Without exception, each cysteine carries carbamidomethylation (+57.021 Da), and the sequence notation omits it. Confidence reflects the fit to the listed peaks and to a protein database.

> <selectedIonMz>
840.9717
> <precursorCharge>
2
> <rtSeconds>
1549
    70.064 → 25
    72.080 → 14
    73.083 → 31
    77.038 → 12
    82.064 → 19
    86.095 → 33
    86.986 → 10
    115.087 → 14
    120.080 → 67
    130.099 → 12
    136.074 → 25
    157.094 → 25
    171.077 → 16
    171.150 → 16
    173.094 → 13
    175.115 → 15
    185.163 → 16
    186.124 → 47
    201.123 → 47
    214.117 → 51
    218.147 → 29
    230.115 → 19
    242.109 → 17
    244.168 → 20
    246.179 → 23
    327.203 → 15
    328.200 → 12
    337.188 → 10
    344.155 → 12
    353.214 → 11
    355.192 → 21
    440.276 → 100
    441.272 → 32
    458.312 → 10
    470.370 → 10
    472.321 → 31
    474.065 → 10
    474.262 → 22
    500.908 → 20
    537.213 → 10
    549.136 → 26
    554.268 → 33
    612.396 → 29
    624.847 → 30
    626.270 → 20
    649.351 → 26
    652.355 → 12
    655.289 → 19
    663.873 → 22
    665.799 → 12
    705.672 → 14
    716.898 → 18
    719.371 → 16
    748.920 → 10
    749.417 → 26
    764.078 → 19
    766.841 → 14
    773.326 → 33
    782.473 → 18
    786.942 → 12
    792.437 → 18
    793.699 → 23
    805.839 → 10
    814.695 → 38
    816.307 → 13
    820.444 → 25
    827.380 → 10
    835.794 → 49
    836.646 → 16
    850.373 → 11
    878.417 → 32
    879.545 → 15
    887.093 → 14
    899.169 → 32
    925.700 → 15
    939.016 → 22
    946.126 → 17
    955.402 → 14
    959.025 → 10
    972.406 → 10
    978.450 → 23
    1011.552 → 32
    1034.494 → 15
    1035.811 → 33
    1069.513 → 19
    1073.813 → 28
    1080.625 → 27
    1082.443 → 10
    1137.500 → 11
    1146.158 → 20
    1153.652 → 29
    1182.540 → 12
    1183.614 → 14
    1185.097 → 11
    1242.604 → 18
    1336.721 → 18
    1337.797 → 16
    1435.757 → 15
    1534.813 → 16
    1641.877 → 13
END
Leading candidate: SPGITTIFHDIPGVVK, 90%
Monoisotopic mass: 1679.9247 Da; Precursor mass error: +2.5 ppm; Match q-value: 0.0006; Source protein: Nucleoporin 210 like (NUP210L, A0A9L0S239); Protein's organism: Equus caballus; Precursor neutral mass: 1679.929 Da
Fragment ions: y2 +VK at 246.179, y6 at 612.396, y9 +FHD at 1011.552, y12 2+ +TTI at 663.873, y14 2+ +GI at 748.920, b3 +SPG at 242.109, b4 +I at 355.192, b10 at 1069.513, b14 at 1435.757, b15 +V at 1534.813, b4-H2O at 337.188, b7-H2O at 652.355, a2 at 157.094, a3 at 214.117, int. PGVV at 353.214, Imm-P at 70.064, Imm-V at 72.080, Imm-L/I at 86.095, Imm-F at 120.080

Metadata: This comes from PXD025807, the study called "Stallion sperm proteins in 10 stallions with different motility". Sample species: Equus caballus. The sample: material: spermatozoa; method: reversed-phase UHPLC, positive ESI, Q-TOF, auto MS/MS, label-free. enzyme=trypsin. The method of fragmentation was CID.